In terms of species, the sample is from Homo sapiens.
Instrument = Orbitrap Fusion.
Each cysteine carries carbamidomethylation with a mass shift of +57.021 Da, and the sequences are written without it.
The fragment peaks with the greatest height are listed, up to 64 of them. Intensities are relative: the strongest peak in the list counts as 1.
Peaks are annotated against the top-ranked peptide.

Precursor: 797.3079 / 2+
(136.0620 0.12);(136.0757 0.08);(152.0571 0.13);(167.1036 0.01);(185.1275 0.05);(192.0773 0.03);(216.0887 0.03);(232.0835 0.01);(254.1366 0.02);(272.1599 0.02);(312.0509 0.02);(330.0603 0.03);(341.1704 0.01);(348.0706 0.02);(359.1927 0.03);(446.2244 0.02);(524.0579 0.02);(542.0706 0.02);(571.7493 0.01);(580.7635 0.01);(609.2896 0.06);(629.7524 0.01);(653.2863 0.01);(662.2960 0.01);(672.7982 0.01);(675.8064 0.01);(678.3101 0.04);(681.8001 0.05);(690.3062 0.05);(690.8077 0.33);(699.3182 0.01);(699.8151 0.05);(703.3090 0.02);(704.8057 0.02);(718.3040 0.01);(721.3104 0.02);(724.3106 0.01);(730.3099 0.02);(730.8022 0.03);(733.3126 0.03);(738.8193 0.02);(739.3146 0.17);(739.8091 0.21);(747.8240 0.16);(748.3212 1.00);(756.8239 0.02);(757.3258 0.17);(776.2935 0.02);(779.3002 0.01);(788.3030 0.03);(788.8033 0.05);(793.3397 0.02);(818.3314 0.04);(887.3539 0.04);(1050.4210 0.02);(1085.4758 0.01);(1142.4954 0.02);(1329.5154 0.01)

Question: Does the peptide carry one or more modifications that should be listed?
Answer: The answer is yes: a heavy SILAC label on R7, phosphorylation on S9 and a heavy SILAC label on R14.

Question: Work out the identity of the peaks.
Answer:
| m/z | ion |
|---|---|
| 185.1275 | y1 |
| 272.1599 | y2 |
| 359.1927 | y3 |
| 446.2244 | y4 |
| 609.2896 | y5 |
| 776.2935 | y6 |
| 629.7524 | y11 2+ |
| 703.3090 | b7 |
| 818.3314 | b8 |
| 678.3101 | y6-H3PO4 |
| 793.3397 | y7-H3PO4 |
| 580.7635 | y11-H3PO4 2+ |
| 662.2960 | y12-H3PO4 2+ |
| 690.8077 | y13-H3PO4 2+ |
| 887.3539 | b9-H3PO4 |
| 1050.4210 | b10-H3PO4 |
| 748.3212 | p-H3PO4 2+ |
| 788.3030 | p-H2O 2+ |
| 788.8033 | p-NH3 2+ |
| 136.0757 | immonium Y |

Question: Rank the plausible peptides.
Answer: DGYGGSR(+10)DS(ph)YSSSR(+10) (very strong, 99%)

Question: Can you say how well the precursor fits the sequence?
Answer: +0.3 ppm, based on a calculated m/z of 797.3076.

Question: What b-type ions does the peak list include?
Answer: b7 and b8.

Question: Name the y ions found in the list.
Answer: y1, y2, y3, y4, y5, y6 and y11.